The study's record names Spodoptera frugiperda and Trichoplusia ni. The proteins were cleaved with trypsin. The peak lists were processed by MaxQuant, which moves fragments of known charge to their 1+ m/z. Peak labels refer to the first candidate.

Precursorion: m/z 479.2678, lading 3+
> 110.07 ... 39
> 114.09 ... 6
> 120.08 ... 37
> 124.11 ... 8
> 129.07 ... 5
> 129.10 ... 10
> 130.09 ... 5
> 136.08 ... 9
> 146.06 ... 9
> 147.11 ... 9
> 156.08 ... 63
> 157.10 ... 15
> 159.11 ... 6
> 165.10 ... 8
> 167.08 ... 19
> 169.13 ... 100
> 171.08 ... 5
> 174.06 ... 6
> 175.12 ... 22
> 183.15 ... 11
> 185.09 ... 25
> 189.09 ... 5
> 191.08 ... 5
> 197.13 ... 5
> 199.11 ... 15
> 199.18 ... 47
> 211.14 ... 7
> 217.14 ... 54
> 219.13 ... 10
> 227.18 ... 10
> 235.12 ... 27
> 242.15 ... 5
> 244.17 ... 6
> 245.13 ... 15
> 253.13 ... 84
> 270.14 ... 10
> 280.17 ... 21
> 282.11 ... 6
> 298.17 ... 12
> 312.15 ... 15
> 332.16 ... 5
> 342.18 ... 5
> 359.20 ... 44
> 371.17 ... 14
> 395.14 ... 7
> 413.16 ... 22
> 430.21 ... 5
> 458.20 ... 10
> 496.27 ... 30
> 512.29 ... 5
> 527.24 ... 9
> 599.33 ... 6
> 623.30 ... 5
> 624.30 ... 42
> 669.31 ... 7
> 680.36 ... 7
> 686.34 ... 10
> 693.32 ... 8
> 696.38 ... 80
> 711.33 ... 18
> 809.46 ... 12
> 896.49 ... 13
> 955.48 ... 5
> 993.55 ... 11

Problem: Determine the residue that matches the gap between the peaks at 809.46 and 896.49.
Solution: The separation is 87.03, consistent with serine (S) at residue mass 87.03.

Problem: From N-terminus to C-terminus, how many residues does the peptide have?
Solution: It has 13 residues.

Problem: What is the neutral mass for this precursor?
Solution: That works out to 1434.782 Da: (m/z − 1.00728) × 3.

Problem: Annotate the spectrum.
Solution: {"175.12": "y1", "512.29": "y4", "599.33": "y5", "696.38": "y6", "809.46": "y7", "896.49": "y8", "993.55": "y9", "227.18": "b2", "199.18": "a2", "280.17": "int. PSL-H2O", "298.17": "int. PSL", "110.07": "imm. H"}

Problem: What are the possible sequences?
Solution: LITDPSLPSHVTR
Probability: 0.99
Close rivals: none close